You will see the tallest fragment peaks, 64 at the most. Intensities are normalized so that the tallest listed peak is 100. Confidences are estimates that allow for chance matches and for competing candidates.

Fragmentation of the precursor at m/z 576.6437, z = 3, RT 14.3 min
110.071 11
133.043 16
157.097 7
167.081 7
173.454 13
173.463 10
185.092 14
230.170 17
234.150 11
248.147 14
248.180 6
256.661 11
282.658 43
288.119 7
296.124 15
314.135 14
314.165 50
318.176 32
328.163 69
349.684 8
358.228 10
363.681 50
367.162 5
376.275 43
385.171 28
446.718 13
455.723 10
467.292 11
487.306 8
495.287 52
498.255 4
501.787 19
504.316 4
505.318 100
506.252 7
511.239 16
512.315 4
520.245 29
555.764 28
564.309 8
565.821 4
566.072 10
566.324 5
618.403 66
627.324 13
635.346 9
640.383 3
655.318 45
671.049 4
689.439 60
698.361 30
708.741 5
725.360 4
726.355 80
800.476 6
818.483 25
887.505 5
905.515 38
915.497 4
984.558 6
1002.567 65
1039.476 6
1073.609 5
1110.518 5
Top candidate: [TMT6plex]-AGHC[Carbamidomethyl]APSEAIEK[TMT6plex] (almost certain)
Molecular formula: C68[13C]8H124N18[15N]2O23S; Error: +0.9 ppm; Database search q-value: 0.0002; Source protein: Serine/threonine-protein phosphatase 2A activator (PTPA, Q15257); Species: Homo sapiens
What each peak is:
mz,ion
110.071,imm H
133.043,imm C(cam)
157.097,internal PS-CO
167.081,internal PS-H2O
185.092,internal PS
230.170,intact tag
248.147,b3^2+
288.119,internal SEA
296.124,internal PSE-H2O
314.135,internal PSE
328.163,b4^2+
358.228,b2
363.681,b5^2+
376.275,y1
385.171,internal APSE
446.718,b7-H2O^2+
455.723,b7^2+
467.292,a3
487.306,y2-H2O
495.287,b3
498.255,internal PSEAI
501.787,y7^2+
505.318,y2
511.239,b8-H2O^2+
520.245,b8^2+
555.764,b9^2+
618.403,y3
627.324,a4
655.318,b4
689.439,y4
698.361,a5
726.355,b5
800.476,y5-H2O
818.483,y5
887.505,y6-H2O
905.515,y6
984.558,y7-H2O
1002.567,y7
1039.476,b8
1073.609,y8
1110.518,b9

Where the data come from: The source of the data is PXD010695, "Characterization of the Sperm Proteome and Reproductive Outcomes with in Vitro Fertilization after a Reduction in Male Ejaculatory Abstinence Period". The specimen is from Homo sapiens. Conditions of this sample: material: sperm from semen; clinical group: normal. The sample was digested using trypsin. Recorded with HCD fragmentation (instrument: Orbitrap Fusion).